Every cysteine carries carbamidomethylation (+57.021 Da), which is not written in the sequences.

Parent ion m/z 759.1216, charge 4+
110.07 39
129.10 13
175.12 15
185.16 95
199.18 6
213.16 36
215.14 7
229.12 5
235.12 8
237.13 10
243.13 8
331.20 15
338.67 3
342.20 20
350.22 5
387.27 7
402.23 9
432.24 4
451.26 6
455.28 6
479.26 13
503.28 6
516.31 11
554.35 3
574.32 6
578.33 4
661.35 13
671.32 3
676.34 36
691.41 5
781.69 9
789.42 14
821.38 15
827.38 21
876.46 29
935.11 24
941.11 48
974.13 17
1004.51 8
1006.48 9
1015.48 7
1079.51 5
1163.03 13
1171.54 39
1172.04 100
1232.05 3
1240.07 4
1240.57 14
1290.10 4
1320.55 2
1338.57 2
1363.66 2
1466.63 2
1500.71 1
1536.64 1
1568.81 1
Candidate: LVEIVHPSQEEDRHSNASQSLCEIVR with an M+1 precursor, 70%; or LVEIVHPSQ(deam)EEDRHSNASQSLCEIVR, 5%; or LVEIVHPSQEEDR(cit)HSNASQSLCEIVR, 5%
From protein: Serine/threonine-protein phosphatase 6 regulatory subunit 3 (PPP6R3, Q5H9R7)
Organism: Homo sapiens
Fragment assignments, assuming the first: y20^2 13C (1172.04); a2 (185.16); imm. H (110.07); y20^2 (1171.54); b2 (213.16); y5 (676.34); y7 (876.46); b3 (342.20); y1 (175.12); y21^2 13C (1240.57); y6 (789.42); y20-NH3^2 (1163.03); internal-EIVH (479.26); y4 (516.31); internal-VH (237.13); b18-NH3^2 (1006.48); y8 (1004.51); internal-HP (235.12); internal-EI (243.13); y3 (387.27); internal-EI-CO (215.14); b4 (455.28); internal-VE (229.12); internal-IVH (350.22); b6 (691.41); y21^2 (1240.07); y5^2 (338.67); b5 (554.35); y12 (1363.66); y13 (1500.71)

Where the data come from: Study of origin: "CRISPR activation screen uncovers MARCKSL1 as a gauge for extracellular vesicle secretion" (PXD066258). The origin of the sample is Homo sapiens. Digestion protease: trypsin. The fragments were produced by HCD.